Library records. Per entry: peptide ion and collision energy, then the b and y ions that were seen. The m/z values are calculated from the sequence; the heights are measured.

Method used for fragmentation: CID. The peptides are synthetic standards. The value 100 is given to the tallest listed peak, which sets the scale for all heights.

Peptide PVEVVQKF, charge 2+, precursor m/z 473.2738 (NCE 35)
166.086 ... 20 y1
197.128 ... 29 b2
294.181 ... 14 y2
310.692 ... 2 y5^2
326.171 ... 36 b3
375.213 ... 4 y6^2
390.734 ... 18 b7^2
422.240 ... 18 y3
424.747 ... 59 y7^2
425.239 ... 40 b4
521.308 ... 20 y4
524.308 ... 18 b5
620.377 ... 29 y5
652.366 ... 44 b6
749.419 ... 100 y6
780.461 ... 24 b7
848.488 ... 9 y7

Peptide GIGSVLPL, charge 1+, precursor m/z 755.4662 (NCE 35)
229.155 ... 5 y2
342.239 ... 17 y3
414.235 ... 14 b5
527.319 ... 100 b6
528.339 ... 5 y5
585.361 ... 3 y6
624.372 ... 6 b7

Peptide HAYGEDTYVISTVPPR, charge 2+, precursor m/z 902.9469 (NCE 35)
369.224 ... 7 y3
372.167 ... 2 b3
558.231 ... 1 b5
569.341 ... 1 y5
575.264 ... 5 b10^2
656.373 ... 60 y6
673.258 ... 5 b6
688.856 ... 14 y12^2
717.367 ... 3 y13^2
718.838 ... 3 b13^2
769.457 ... 100 y7
774.305 ... 2 b7
868.525 ... 6 y8
937.369 ... 2 b8
1031.588 ... 3 y9
1036.437 ... 3 b9
1132.636 ... 8 y10
1149.521 ... 6 b10
1247.663 ... 5 y11
1433.727 ... 10 y13
1436.669 ... 8 b13
1596.790 ... 19 y14
1667.828 ... 3 y15

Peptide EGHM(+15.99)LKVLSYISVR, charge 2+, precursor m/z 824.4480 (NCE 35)
324.130 ... 15 b3
361.219 ... 15 y3
471.166 ... 15 b4
474.303 ... 15 y4
532.827 ... 15 y9^2
584.250 ... 23 b5
637.367 ... 23 y5
662.886 ... 23 y11^2
712.345 ... 15 b6
724.399 ... 54 y6
731.416 ... 100 y12^2
759.927 ... 85 y13^2
811.413 ... 15 b7
837.483 ... 77 y7
924.497 ... 15 b8
936.551 ... 92 y8
1064.646 ... 62 y9
1177.730 ... 38 y10
1287.677 ... 8 b11
1324.766 ... 8 y11

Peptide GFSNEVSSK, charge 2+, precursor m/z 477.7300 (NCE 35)
205.097 ... 24 b2
234.145 ... 5 y2
292.129 ... 6 b3
321.177 ... 27 y3
375.685 ... 9 y7^2
406.172 ... 1 b4
420.245 ... 12 y4
449.219 ... 3 y8^2
535.215 ... 6 b5
549.288 ... 6 y5
634.283 ... 12 b6
663.331 ... 15 y6
721.315 ... 3 b7
750.363 ... 100 y7
808.347 ... 2 b8

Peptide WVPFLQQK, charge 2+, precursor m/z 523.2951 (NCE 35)
258.661 ... 3 y4^2
286.155 ... 31 b2
380.721 ... 31 y6^2
760.435 ... 100 y6

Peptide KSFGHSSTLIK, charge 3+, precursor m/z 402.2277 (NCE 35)
147.113 ... 6 y1
279.145 ... 11 b5^2
322.661 ... 4 b6^2
393.229 ... 4 y7^2
421.740 ... 4 y8^2
473.243 ... 9 b9^2
474.329 ... 2 y4
495.274 ... 11 y9^2
529.785 ... 25 b10^2
538.790 ... 100 y10^2
561.361 ... 6 y5
648.393 ... 17 y6

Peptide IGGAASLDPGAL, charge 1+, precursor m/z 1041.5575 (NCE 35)
357.213 ... 7 y4
370.208 ... 2 b5
457.241 ... 3 b6
472.240 ... 5 y5
570.325 ... 7 b7
585.324 ... 1 y6
672.356 ... 3 y7
685.352 ... 100 b8
743.393 ... 3 y8
839.426 ... 8 b10
871.452 ... 4 y10
910.463 ... 69 b11
928.473 ... 1 y11

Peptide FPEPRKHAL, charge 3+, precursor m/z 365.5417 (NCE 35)
203.139 ... 3 y2
245.128 ... 5 b2
340.198 ... 6 y3
361.227 ... 3 y6^2
374.171 ... 16 b3
378.214 ... 1 b6^2
425.748 ... 9 y7^2
474.275 ... 100 y8^2
482.262 ... 2 b8^2
721.447 ... 1 y6

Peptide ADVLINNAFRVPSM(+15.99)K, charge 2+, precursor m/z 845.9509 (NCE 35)
286.140 ... 8 b3
381.180 ... 2 y3
399.224 ... 12 b4
478.233 ... 29 y4
512.308 ... 8 b5
557.804 ... 2 b10^2
577.301 ... 8 y5
590.301 ... 4 y10^2
626.351 ... 4 b6
646.843 ... 12 y11^2
699.380 ... 2 b13^2
703.385 ... 10 y12^2
733.403 ... 20 y6
740.394 ... 4 b7
752.919 ... 65 y13^2
772.898 ... 4 b14^2
810.432 ... 4 y14^2
811.431 ... 8 b8
880.471 ... 18 y7
951.508 ... 12 y8
958.499 ... 2 b9
1065.551 ... 20 y9
1114.600 ... 29 b10
1179.594 ... 51 y10
1213.669 ... 100 b11
1292.678 ... 12 y11
1397.754 ... 6 b13
1544.789 ... 4 b14

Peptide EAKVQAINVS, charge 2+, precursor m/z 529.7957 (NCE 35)
201.087 ... 2 b2
205.118 ... 4 y2
319.161 ... 24 y3
329.182 ... 5 b3
370.719 ... 2 b7^2
428.250 ... 18 b4
429.756 ... 2 y8^2
432.245 ... 7 y4
465.274 ... 2 y9^2
477.274 ... 100 b9^2
503.282 ... 16 y5
556.309 ... 9 b5
627.346 ... 4 b6
631.341 ... 5 y6
730.409 ... 4 y7
740.430 ... 28 b7
854.473 ... 14 b8
858.504 ... 2 y8
929.541 ... 7 y9

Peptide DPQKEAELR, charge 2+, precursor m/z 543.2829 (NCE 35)
288.203 ... 8 y2
437.243 ... 3 y7^2
469.241 ... 1 b4
485.769 ... 100 y8^2
488.283 ... 3 y4
617.325 ... 6 y5
745.420 ... 6 y6
798.363 ... 5 b7